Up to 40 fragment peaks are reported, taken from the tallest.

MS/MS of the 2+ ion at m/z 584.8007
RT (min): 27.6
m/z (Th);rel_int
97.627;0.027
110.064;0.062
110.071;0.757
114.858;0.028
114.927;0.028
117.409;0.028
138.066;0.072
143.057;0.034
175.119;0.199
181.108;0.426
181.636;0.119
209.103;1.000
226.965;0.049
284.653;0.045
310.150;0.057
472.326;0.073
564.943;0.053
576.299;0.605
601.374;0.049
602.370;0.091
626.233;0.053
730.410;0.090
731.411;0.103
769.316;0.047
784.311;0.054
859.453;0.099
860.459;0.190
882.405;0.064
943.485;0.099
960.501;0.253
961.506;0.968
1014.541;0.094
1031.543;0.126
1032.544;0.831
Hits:
1) HATEEEAILR	0.99
Mods: none | Mass error: -1.3 ppm | Share of listed intensity explained: 47% | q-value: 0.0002 | Specificity: one end was not made by the enzyme
What each peak is: 110.071 -> imm H, 175.119 -> y1, 181.108 -> a2, 209.103 -> b2, 310.150 -> b3, 472.326 -> y4, 601.374 -> y5, 730.410 -> y6, 859.453 -> y7, 943.485 -> y8-NH3, 960.501 -> y8, 1031.543 -> y9

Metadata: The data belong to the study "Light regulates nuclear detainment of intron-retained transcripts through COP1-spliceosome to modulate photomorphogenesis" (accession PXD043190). The sample was taken from Arabidopsis thaliana. Protein cleavage by trypsin. Instrument used: Orbitrap Fusion. Fragmentation used: HCD.